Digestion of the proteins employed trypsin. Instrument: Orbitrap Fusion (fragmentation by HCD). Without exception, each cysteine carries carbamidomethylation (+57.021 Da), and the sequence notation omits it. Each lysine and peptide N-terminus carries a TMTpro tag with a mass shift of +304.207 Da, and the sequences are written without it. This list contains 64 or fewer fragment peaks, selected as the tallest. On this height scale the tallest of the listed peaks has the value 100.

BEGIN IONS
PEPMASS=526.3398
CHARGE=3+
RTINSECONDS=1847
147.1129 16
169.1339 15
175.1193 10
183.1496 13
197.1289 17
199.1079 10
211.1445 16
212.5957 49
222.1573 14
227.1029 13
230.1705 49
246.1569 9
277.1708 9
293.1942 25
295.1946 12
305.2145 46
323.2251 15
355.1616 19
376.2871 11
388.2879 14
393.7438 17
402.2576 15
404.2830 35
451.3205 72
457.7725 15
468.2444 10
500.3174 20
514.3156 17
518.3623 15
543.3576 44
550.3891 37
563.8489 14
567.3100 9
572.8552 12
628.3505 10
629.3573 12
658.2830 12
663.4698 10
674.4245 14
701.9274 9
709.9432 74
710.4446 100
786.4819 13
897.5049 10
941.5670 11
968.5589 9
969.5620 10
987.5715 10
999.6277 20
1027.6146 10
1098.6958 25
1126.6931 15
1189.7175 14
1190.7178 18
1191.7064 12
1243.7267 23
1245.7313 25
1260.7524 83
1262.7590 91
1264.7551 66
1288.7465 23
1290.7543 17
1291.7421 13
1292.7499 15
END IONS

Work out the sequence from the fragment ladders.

The precursor at m/z 526.3398 with charge 3+ has a neutral mass of 1575.998 Da.

In the y series, reading runs from the C-terminus and begins at water plus a proton (19.018):
y1 451.3205: +432.3027 = K(+304.21)
y2 550.3891: +99.0686 = V
y3 663.4698: +113.0807 = L/I
End of the y ladder to MH+: 913.54 = an open gap

b fragments, read from the N-terminus, starting with one proton (1.007):
b1 404.2830: +403.2757 = V with the terminal +304.21
b? 786.4819: +382.1989 = an open gap
b? 1027.6146: +241.1327 = a mass that would fit L/I + Q
b? 1126.6931: +99.0785 = V
Final b -> MH+ less water: 432.30 = K(+304.21)

The complement of y 663.4698 lies 128.06 from b 786.4819: Q

From these steps alone: V<382.1989>QLVK. L is written for L/I.

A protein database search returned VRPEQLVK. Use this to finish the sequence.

- RPE: calculated 382.196, observed 382.1989
Peptide mass: 1575.996 Da (calculated).

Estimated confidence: 0.99
Matched peaks: 305.2145 (cleaved tag) | 355.1616 (internal PEQ) | 376.2871 (a1) | 393.7438 (b4++) | 404.2830 (b1) | 451.3205 (y1) | 457.7725 (b5++) | 468.2444 (internal PEQL) | 500.3174 (y6-H2O++) | 514.3156 (b6++) | 543.3576 (b2-NH3) | 550.3891 (y2) | 563.8489 (b7++) | 567.3100 (internal PEQLV) | 663.4698 (y3) | 786.4819 (b4) | 897.5049 (b5-NH3) | 999.6277 (a6) | 1027.6146 (b6) | 1098.6958 (a7) | 1126.6931 (b7)